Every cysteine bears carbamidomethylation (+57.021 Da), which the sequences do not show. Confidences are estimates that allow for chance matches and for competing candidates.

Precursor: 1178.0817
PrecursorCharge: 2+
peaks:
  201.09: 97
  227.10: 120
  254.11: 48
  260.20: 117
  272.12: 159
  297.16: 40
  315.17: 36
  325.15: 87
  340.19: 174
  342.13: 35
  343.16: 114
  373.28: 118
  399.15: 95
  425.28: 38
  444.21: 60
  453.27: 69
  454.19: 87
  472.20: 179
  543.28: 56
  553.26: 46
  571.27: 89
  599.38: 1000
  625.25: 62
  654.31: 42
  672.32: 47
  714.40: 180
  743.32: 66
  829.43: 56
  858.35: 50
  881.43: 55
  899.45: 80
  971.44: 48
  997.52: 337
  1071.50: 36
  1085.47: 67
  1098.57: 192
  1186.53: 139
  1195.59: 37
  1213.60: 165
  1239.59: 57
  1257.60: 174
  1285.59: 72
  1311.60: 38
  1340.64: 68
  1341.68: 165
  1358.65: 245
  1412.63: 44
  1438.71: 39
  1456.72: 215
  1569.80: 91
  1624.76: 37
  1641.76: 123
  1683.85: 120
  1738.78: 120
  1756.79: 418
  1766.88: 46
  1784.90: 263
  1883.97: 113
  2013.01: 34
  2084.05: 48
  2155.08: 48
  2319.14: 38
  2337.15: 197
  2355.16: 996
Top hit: EAAAEVTNLDKDTPADDPELLK
Reliability: secure, 99%
Elemental formula: C100H163N25O40; Mass error: -0.0 ppm; Intensity explained: 89%; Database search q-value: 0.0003; Measured neutral mass: 2354.149 Da; Order not shown by the fragments: E1-A2, P14-A15, P18-E19, L21-K22
Fragment annotation:
* 201.09 = b2
* 227.10 = internal PE
* 254.11 = b3-H2O
* 260.20 = y2
* 272.12 = b3
* 315.17 = a4
* 325.15 = b4-H2O
* 340.19 = internal PEL
* 342.13 = internal DPE
* 343.16 = b4
* 373.28 = y3
* 399.15 = internal PADD
* 444.21 = a5
* 453.27 = internal PELL
* 454.19 = b5-H2O
* 472.20 = b5
* 543.28 = a6
* 553.26 = b6-H2O
* 571.27 = b6
* 599.38 = y5
* 625.25 = internal PADDPE
* 654.31 = b7-H2O
* 672.32 = b7
* 714.40 = y6
* 829.43 = y7
* 881.43 = b9-H2O
* 899.45 = b9
* 997.52 = y9
* 1098.57 = y10
* 1195.59 = y11-H2O
* 1213.60 = y11
* 1239.59 = b12-H2O
* 1257.60 = b12
* 1340.64 = b13-H2O
* 1341.68 = y12
* 1358.65 = b13
* 1438.71 = y13-H2O
* 1456.72 = y13
* 1569.80 = y14
* 1641.76 = b16
* 1683.85 = y15
* 1738.78 = b17-H2O
* 1756.79 = b17
* 1766.88 = y16-H2O
* 1784.90 = y16
* 1883.97 = y17
* 2013.01 = y18
* 2084.05 = y19
* 2155.08 = y20
* 2355.16 = p

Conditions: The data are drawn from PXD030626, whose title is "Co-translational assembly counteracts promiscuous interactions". Organism(s): Saccharomyces cerevisiae. Experimental condition: material: affinity pull-down eluate. The enzyme used for digestion was trypsin. The mass spectrometer used for acquisition was Orbitrap Fusion Lumos. Multiply charged fragments may be listed at their singly charged m/z, since the data were charge-deconvoluted.